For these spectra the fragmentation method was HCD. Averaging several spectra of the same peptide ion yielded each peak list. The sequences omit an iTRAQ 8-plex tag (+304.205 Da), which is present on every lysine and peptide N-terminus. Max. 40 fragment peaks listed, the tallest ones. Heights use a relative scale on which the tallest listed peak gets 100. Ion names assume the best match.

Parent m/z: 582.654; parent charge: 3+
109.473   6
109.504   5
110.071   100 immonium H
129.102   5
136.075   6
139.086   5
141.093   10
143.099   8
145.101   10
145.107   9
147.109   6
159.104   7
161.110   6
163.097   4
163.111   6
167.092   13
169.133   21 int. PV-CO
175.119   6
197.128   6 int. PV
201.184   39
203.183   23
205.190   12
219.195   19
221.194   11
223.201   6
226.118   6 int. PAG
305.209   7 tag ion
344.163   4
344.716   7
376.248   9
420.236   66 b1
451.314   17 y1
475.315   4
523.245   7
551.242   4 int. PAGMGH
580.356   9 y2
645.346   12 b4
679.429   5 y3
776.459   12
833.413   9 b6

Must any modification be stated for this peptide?
No, none.

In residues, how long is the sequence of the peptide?
Length: 11 residues.

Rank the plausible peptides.
DPAGMGHPVEK
Estimated confidence: 99%